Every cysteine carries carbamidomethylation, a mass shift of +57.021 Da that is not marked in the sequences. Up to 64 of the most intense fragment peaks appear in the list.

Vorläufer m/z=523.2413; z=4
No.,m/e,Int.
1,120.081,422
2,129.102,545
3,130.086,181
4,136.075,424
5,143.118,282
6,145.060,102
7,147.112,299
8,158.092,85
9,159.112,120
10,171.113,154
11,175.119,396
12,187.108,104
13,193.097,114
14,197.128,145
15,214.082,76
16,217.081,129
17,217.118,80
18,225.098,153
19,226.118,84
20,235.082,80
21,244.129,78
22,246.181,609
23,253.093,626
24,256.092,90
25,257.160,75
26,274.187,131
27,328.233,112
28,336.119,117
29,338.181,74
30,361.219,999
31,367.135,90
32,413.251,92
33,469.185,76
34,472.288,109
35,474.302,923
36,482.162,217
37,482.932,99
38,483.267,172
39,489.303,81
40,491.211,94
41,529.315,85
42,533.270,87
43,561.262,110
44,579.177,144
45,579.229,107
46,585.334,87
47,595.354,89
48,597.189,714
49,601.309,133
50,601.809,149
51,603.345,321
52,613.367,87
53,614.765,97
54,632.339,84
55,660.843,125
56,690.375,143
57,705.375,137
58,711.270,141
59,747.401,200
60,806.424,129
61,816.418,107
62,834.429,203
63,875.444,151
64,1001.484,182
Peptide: DHNDDPKDGYVSGSEISVR
Certainty: almost certain
Mods: none | From protein: Nucleoporin NUP159 (NUP159, P40477) | Residues: 929-947 | Species: Saccharomyces cerevisiae | Stretches of unproven order: D1-H2, P6-D8, G9-Y10
Peak assignments: 136.075 imm(Y), 145.060 SG internal, 158.092 y1-NH3, 159.112 VS-CO internal, 175.119 y1, 187.108 VS internal, 217.081 SE internal, 225.098 a2, 235.082 b2-H2O, 244.129 KD internal, 253.093 b2, 257.160 y2-NH3, 274.187 y2, 336.119 DGY internal, 361.219 y3, 367.135 b3, 469.185 b8^2, 474.302 y4, 482.162 b4, 561.262 PKDGY internal, 579.177 b5-H2O, 579.229 b10^2, 585.334 y5-H2O, 597.189 b5, 603.345 y5, 690.375 y6, 747.401 y7, 816.418 y8-H2O, 834.429 y8

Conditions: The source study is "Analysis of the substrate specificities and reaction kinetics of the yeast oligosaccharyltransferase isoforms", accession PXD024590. The sample under study is from Saccharomyces cerevisiae. Sample conditions: strain: BY4742 derivative; material: purified oligosaccharyltransferase complex; genotype: OST3 complex only (ost6 deletion, OST3 overexpression, OST4-1D4 tag); extract: tryptic peptides, EndoH deglycosylated. For digestion, trypsin was used. Instrument: Q Exactive (fragmentation by HCD).